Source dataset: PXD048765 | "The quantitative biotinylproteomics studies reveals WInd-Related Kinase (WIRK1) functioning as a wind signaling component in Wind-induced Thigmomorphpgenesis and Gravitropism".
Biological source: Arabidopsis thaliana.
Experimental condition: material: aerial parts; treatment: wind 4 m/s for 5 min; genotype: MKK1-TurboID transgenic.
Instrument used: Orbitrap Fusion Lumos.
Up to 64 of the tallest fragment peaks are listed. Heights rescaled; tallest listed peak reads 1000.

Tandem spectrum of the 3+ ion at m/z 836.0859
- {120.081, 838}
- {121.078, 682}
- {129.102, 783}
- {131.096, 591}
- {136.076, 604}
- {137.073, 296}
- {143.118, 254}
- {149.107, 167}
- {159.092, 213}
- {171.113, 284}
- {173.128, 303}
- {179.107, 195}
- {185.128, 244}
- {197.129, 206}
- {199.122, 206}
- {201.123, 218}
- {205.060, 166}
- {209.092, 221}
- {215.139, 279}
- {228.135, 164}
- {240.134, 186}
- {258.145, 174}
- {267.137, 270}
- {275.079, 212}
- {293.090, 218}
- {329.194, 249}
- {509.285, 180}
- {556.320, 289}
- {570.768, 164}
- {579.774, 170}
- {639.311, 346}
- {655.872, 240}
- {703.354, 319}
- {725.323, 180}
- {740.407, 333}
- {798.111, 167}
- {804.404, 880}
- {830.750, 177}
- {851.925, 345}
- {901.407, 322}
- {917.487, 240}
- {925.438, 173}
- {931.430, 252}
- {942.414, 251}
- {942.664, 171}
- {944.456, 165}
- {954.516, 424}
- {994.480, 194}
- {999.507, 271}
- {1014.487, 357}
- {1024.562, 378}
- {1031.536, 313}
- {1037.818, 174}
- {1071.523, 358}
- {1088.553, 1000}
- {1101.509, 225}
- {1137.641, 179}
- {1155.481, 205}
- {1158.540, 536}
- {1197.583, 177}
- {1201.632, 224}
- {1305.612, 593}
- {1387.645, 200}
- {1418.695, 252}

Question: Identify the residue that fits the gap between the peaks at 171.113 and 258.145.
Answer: Peak-to-peak difference 87.032; matches serine (S), residue mass 87.032.

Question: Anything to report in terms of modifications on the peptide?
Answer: Yes: oxidation on M19.

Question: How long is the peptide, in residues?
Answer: It contains 25 residues.

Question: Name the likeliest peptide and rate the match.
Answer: IGSGDRDEALSGFLGNLTM(ox)GGLGPR (prob. 0.99)

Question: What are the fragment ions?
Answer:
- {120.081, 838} immonium F
- {121.078, 682} unknown
- {129.102, 783} unknown
- {131.096, 591} unknown
- {136.076, 604} unknown
- {137.073, 296} unknown
- {143.118, 254} a2
- {149.107, 167} unknown
- {159.092, 213} unknown
- {171.113, 284} b2
- {173.128, 303} internal-LS-CO
- {179.107, 195} unknown
- {185.128, 244} internal-AL
- {197.129, 206} internal-LT-H2O
- {199.122, 206} unknown
- {201.123, 218} internal-LS
- {205.060, 166} internal-M(ox)G
- {209.092, 221} unknown
- {215.139, 279} internal-LT
- {228.135, 164} internal-NL
- {240.134, 186} b3-H2O
- {258.145, 174} b3
- {267.137, 270} unknown
- {275.079, 212} unknown
- {293.090, 218} unknown
- {329.194, 249} y3
- {509.285, 180} unknown
- {556.320, 289} y6
- {570.768, 164} b12-H2O^2
- {579.774, 170} b12^2
- {639.311, 346} unknown
- {655.872, 240} unknown
- {703.354, 319} y7
- {725.323, 180} unknown
- {740.407, 333} y8-CH4SO
- {798.111, 167} unknown
- {804.404, 880} y8
- {830.750, 177} unknown
- {851.925, 345} b17^2
- {901.407, 322} b9
- {917.487, 240} y9
- {925.438, 173} unknown
- {931.430, 252} unknown
- {942.414, 251} unknown
- {942.664, 171} unknown
- {944.456, 165} unknown
- {954.516, 424} unknown
- {994.480, 194} unknown
- {999.507, 271} unknown
- {1014.487, 357} b10
- {1024.562, 378} y11-CH4SO
- {1031.536, 313} y10
- {1037.818, 174} unknown
- {1071.523, 358} y11-NH3
- {1088.553, 1000} y11
- {1101.509, 225} b11
- {1137.641, 179} y12-CH4SO
- {1155.481, 205} unknown
- {1158.540, 536} b12
- {1197.583, 177} unknown
- {1201.632, 224} y12
- {1305.612, 593} b13
- {1387.645, 200} unknown
- {1418.695, 252} b14